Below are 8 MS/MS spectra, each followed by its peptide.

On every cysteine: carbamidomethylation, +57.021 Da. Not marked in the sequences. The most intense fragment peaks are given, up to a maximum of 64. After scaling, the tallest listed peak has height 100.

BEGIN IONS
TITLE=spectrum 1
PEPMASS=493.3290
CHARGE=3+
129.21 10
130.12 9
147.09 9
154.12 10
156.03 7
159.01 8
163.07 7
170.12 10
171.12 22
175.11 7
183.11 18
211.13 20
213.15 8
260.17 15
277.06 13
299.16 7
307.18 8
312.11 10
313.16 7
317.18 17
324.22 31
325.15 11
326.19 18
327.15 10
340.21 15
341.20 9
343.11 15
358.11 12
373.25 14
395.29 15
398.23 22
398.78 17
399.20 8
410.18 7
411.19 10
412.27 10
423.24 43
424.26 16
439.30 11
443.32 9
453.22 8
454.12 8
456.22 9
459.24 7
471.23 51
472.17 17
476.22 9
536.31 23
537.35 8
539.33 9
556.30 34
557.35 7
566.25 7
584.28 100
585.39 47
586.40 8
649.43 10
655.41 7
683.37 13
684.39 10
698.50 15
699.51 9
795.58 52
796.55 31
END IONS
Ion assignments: b6 (584.28); y7 (795.58); b5 (471.23); y5 (585.39); a6 (556.30); y7 isotope (796.55); y7(2+) (398.23); b5 isotope (472.17); y2 (260.17); y6 (698.50); y3 (373.25); b7 (683.37); b4 (358.11); y1 (147.09); y6 isotope (699.51); b5-H2O (453.22); y5 isotope (586.40); b6-H2O (566.25)
Rank 1: KGGDLIVPLLVILK, confident, 99%
Intensity explained: 45%
Cleavages seen: 9 of 13
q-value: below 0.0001
Neutral mass: 1476.965 Da
Order taken from the database: K1-D4, L10-V11

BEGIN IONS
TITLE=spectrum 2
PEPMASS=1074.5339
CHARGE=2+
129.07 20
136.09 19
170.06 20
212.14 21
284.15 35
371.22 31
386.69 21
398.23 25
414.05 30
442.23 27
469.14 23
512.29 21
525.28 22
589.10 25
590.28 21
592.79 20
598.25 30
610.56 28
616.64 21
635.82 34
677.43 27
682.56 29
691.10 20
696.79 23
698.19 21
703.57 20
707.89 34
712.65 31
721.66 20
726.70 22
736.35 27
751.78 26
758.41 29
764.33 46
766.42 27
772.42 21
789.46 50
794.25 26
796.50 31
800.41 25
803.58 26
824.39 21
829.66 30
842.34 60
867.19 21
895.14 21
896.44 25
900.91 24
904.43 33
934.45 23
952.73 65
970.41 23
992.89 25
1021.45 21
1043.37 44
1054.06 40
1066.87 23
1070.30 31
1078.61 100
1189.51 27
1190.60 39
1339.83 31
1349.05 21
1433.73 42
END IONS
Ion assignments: y10 (1078.61); y6 (764.33); y13 (1433.73); b8 or y15-H2O(2+) (829.66); y5 (677.43); y11-NH3 (1189.51); y8 (934.45); b7-NH3 (698.19); y9 (1021.45); y1-H2O (129.07)
Rank 1: GQVSTIENIQGSGISECQIK, fairly confident, 90%
Intensity explained: 19%
Cleavages seen: 6 of 19
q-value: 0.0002
Neutral mass: 2147.053 Da
Order taken from the database: G1-E7, N8-Q10, G13-I14, E16-K20

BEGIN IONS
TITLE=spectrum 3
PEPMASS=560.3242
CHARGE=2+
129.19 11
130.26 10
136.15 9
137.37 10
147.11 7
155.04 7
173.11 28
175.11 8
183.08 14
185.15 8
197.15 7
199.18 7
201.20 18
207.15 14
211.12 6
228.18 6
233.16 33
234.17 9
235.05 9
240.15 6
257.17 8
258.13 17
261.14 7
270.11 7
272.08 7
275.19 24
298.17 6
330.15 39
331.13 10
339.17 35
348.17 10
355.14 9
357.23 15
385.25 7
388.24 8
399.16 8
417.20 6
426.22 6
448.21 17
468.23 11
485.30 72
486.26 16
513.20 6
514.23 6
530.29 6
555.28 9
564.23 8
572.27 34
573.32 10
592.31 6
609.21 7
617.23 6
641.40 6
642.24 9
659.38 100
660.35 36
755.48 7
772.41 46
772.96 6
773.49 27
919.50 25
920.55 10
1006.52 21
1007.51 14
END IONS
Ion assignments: y6 (659.38); y4 (485.30); y7 (772.41); b3-H2O or y6(2+) (330.15); y6 isotope (660.35); y5 (572.27); a2 (173.11); y8 (919.50); y2 (275.19); y9 (1006.52); b2 (201.20); y2-NH3 (258.13); y4 isotope (486.26); y9 isotope (1007.51); b2-H2O (183.08); y4-NH3 (468.23); y8 isotope (920.55); b3 (348.17); y5 isotope (573.32); y5-NH3 (555.28); y2-H2O (257.17); y3 (388.24); y1 (147.11); y7-NH3 (755.48); y6-H2O (641.40); b5-H2O (530.29); b6-H2O (617.23)
Rank 1: LSFISSPLQK, confident, 99%
Intensity explained: 62%
Cleavages seen: 9 of 9
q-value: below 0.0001
Neutral mass: 1118.634 Da
Order taken from the database: none

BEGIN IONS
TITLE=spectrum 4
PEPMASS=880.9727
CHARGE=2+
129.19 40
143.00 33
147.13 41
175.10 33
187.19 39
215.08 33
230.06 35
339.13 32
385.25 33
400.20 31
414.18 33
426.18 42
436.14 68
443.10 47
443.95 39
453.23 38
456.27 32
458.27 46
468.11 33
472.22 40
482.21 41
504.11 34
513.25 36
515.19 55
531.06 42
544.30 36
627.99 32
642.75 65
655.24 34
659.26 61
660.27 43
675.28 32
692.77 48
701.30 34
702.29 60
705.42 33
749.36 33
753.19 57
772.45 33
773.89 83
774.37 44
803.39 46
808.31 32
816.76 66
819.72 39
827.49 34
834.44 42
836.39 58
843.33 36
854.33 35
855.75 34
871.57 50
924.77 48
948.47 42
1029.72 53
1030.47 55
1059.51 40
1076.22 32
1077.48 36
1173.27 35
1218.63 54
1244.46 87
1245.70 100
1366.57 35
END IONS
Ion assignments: y14(2+) (773.89); y4 (436.14); b4 (458.27); y9 (948.47); y1 (147.13); a2 (187.19); b2 (215.08)
Rank 1: TIKDNIQSLAQISSDK, fairly confident, 90%
Intensity explained: 13%
Cleavages seen: 5 of 15
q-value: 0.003
Neutral mass: 1759.931 Da
Order taken from the database: T1-I2, K3-D4, N5-Q7, S8-I12, S13-D15

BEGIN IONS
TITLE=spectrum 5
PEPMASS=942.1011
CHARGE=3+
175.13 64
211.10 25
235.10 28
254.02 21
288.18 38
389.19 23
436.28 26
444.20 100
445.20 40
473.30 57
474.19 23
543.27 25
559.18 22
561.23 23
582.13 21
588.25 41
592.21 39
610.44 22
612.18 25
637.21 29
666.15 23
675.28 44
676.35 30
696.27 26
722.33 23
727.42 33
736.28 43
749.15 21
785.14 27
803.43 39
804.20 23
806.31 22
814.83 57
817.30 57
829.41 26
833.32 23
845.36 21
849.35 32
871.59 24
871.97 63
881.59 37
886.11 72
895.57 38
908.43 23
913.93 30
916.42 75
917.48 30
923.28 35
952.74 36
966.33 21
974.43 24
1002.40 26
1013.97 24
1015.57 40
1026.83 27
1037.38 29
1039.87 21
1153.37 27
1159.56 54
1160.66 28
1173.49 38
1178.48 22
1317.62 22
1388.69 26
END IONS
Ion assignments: y8 (916.42); y1 (175.13); y4 (473.30); y11 (1159.56); y6 (675.28); y5 (588.25); y9 (1015.57); y7 (803.43); y2 (288.18); y8 isotope (917.48); y11 isotope (1160.66); y14 (1388.69); b19-H2O(2+) (1002.40); y4 isotope (474.19); b15(2+) or b7-NH3 (833.32); y13 (1317.62)
Rank 1: GCQM[+15.9949]LEDDPIFNAGTGSVLQSDGQIR, fairly confident, 90%
Intensity explained: 29%
Cleavages seen: 11 of 25
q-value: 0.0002
Neutral mass: 2823.281 Da
Order taken from the database: G1-N12, G14-T15, G16-S17, G23-Q24

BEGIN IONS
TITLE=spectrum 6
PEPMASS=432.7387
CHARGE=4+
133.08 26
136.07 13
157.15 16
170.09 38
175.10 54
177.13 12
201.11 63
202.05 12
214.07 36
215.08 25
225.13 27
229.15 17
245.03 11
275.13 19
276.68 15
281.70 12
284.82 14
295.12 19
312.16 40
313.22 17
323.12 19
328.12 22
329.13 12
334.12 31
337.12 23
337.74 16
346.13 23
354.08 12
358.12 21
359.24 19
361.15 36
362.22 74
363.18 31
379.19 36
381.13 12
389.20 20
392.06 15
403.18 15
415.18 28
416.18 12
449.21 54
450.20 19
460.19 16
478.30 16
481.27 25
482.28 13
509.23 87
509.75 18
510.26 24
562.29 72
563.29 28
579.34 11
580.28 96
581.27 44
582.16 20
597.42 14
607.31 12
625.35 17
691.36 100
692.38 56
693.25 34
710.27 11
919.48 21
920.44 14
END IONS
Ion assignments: y5 (691.36); b5-NH3 (580.28); y4 (562.29); y5 isotope (692.38); y1 (175.10); y3 (449.21); b5-NH3 isotope (581.27); y2 (312.16); a2 (214.07); b3 (379.19); b3-H2O (361.15); y4 isotope (563.29); b2-NH3 or y3(2+) (225.13); y5(2+) (346.13); y7 (919.48); y2-NH3 (295.12); y3 isotope (450.20); y8(2+) (509.75); y7(2+) (460.19); y7 isotope (920.44); b5 (597.42); y4(2+) (281.70)
Rank 1: QLHFALVDIELHHR, confident, 99%
Intensity explained: 47%
Cleavages seen: 9 of 13
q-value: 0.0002
Neutral mass: 1726.926 Da
Order taken from the database: Q1-H3, F4-A5, D8-I9

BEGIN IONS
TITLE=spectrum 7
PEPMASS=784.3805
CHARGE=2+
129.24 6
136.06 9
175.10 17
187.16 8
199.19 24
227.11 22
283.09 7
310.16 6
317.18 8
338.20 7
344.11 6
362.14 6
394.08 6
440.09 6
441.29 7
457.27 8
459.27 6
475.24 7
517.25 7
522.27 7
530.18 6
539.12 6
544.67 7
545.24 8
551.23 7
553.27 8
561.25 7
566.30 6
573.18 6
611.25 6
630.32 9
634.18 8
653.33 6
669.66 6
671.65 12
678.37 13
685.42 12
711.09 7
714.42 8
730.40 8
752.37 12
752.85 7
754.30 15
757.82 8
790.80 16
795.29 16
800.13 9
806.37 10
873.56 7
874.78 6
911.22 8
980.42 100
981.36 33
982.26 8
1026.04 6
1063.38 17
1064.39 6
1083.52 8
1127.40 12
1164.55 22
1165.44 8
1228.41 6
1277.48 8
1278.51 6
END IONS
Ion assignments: y8 (980.42); y8 isotope (981.36); a2 (199.19); b2 (227.11); y1 (175.10); y6 (754.30); y11(2+) (671.65); b6 (685.42); y9 (1127.40); y4 (522.27); b4 (441.29); y5 (653.33); y10 (1228.41)
Rank 1: LILTM[+15.9949]PETMSMER, confident, 99%
Intensity explained: 39%
Cleavages seen: 9 of 12
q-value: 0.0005
Neutral mass: 1566.746 Da
Order taken from the database: S10-E12

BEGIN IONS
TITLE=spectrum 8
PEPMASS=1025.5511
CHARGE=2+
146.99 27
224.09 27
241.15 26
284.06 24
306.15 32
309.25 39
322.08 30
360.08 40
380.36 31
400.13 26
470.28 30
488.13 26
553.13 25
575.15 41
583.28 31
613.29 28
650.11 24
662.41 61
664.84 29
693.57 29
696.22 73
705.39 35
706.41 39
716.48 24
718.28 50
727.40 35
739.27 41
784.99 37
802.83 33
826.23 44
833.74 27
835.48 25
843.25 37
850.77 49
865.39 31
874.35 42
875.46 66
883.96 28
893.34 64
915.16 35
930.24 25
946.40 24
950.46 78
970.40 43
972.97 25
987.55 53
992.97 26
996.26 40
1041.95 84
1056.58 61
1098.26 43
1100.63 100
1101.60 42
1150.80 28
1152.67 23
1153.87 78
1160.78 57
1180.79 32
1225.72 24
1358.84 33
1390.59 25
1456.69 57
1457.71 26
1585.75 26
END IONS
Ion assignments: y10 (1100.63); b8 (950.46); y13 (1456.69); y9 (987.55); y8 (874.35); y10 isotope (1101.60); b6-H2O (705.39); y12(2+) (664.84); y13 isotope (1457.71); y6 (716.48)
Rank 1: ILHETEQVLLSASTPQQR, fairly confident, 90%
Intensity explained: 20%
Cleavages seen: 6 of 17
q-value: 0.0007
Neutral mass: 2049.088 Da
Order taken from the database: I1-T5, Q7-V8, S11-A12, S13-R18

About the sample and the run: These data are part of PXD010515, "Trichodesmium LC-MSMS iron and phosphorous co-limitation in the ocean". Sample: Trichodesmium erythraeum IMS101. The sample: strain: IMS101. The peptides result from digestion with trypsin. The instrument used was Orbitrap Fusion. Low-resolution MS/MS; allow 0.5 m/z on fragment masses.